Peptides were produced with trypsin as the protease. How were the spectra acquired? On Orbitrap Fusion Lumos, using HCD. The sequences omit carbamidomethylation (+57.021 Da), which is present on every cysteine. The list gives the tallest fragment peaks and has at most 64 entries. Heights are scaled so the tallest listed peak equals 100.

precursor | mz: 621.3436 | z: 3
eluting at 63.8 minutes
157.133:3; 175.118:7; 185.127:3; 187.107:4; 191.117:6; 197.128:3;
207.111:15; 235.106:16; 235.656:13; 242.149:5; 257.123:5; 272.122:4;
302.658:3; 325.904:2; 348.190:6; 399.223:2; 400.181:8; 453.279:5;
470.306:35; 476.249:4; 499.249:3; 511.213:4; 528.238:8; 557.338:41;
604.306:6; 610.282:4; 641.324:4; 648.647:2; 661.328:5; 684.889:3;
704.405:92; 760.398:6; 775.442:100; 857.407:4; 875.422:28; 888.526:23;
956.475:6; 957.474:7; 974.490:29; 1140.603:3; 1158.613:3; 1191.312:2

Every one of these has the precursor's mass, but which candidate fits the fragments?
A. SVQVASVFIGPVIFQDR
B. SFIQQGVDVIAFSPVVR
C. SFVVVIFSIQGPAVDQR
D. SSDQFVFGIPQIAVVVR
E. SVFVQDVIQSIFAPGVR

Answer: B, SFIQQGVDVIAFSPVVR. How many b and y ions match? 2 for A, 16 for B, 2 for C, 1 for D and 2 for E.

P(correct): 99%
Explained peaks: 775.442 -> y7 | 704.405 -> y6 | 557.338 -> y5 | 470.306 -> y4 | 974.490 -> b9 | 875.422 -> b8 | 888.526 -> y8 | 235.106 -> b2 | 207.111 -> a2 | 235.656 -> y4^2 | 400.181 -> int. QGVD | 957.474 -> b9-H2O+i | 175.118 -> y1 | 348.190 -> b3 | 956.475 -> b9-H2O | 760.398 -> b7 | 604.306 -> b5 | 242.149 -> int. IQ | 661.328 -> b6 | 257.123 -> int. QQ | 453.279 -> y4-NH3 | 857.407 -> b8-H2O | 476.249 -> b4 | 272.122 -> int. GVD | 185.127 -> int. IA | 1158.613 -> b11 | 157.133 -> int. IA-CO | 197.128 -> int. PV | 1140.603 -> b11-H2O | 399.223 -> int. DVIA